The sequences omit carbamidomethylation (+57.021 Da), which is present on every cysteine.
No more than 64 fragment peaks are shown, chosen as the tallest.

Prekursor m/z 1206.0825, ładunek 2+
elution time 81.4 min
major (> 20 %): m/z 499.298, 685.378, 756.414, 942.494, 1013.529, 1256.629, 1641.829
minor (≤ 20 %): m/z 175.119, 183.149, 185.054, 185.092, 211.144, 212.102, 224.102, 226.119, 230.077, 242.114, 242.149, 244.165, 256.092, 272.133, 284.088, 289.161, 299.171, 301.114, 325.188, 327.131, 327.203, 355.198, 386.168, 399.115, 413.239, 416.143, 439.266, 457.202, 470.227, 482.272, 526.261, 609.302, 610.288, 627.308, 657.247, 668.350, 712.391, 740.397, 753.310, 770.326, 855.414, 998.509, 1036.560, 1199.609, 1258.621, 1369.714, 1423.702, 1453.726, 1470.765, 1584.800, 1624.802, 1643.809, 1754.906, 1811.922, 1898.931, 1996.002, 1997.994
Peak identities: 175.119 y1 | 183.149 internal PL-CO | 185.092 internal PS | 211.144 internal PL | 224.102 internal PSG-H2O | 230.077 b2 | 242.114 internal PSG | 272.133 y2-NH3 | 284.088 b3-NH3 | 289.161 y2 | 301.114 b3 | 325.188 internal PLN | 355.198 internal PSGL | 399.115 b4-NH3 | 416.143 b4 | 482.272 y4-NH3 | 499.298 y4 | 526.261 internal PSGLGN | 657.247 b7 | 668.350 y5-NH3 | 685.378 y5 | 753.310 b8-NH3 | 756.414 y6 | 770.326 b8 | 942.494 y7 | 998.509 y18++ | 1013.529 y8 | 1199.609 y9 | 1256.629 y10 | 1369.714 y11 | 1453.726 y12-NH3 | 1470.765 y12 | 1584.800 y13 | 1624.802 y14-NH3 | 1641.829 y14 | 1754.906 y15 | 1811.922 y16 | 1996.002 y18
Suggested sequence: DNADPSGLGNTLGWAWAWPLNR
Probability correct: 99%
Mods: none | Formula: C109H155N31O32 | Calculated mass: 2410.1454 Da | Error: +2.1 ppm

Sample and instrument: Sample origin: Escherichia coli. Digest: trypsin. MS/MS on Q Exactive, fragmentation by HCD.